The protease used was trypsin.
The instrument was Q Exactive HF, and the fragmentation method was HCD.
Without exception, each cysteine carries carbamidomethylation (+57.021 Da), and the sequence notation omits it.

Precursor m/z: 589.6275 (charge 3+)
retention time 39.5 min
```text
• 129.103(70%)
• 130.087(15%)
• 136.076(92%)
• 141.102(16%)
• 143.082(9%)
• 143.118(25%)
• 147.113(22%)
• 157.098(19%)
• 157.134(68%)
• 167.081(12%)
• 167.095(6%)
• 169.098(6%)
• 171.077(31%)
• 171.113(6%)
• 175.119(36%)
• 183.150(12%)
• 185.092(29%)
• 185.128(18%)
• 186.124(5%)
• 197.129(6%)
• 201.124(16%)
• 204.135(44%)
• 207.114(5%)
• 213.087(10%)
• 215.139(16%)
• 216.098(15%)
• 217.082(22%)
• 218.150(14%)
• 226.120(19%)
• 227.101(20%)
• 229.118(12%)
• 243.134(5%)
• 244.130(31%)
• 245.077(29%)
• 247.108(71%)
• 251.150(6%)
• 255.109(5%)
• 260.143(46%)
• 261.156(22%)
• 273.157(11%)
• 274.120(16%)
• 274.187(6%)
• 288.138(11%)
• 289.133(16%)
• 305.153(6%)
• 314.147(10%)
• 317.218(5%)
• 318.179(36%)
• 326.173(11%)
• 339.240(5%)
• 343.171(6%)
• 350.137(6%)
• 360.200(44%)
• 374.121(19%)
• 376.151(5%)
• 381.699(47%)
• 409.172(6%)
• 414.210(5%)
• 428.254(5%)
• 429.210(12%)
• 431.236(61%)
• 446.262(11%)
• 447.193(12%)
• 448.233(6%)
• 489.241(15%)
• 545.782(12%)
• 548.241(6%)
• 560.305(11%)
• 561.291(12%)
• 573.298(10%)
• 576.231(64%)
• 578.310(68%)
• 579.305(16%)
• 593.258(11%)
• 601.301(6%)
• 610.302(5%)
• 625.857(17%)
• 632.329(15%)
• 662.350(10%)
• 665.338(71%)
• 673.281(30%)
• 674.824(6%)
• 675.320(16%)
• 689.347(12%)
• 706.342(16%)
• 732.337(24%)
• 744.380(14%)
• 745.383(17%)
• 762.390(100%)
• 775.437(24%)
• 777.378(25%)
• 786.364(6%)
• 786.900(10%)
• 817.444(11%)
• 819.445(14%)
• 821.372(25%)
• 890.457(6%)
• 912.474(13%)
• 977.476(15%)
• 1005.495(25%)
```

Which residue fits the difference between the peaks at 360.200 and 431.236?
The observed gap, 71.036, agrees with the residue mass of alanine (A), 71.037.

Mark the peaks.
136.076 imm. Y
157.134 a2
175.119 y1
185.128 b2
326.173 int. LDP
343.171 y3-NH3
350.137 int. YAD
360.200 y3
381.699 y7(2+)
414.210 y4-NH3
428.254 b4
431.236 y4
573.298 b5-H2O
578.310 y5
662.350 b6
665.338 y6
744.380 y7-H2O
762.390 y7
777.378 b7
890.457 b8
1005.495 b9

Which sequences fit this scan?
* AIDKYADLDPSFAGQR: 99%

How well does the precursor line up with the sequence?
Calculation gives m/z 589.6284, hence an error of -1.6 ppm.

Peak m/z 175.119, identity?
That peak, m/z 175.119, is y1: the last residue (R), charge 1+.

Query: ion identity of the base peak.
The peak at m/z 762.390 is assigned to y7, which represents the last 7 residues (PSFAGQR), charge 1+.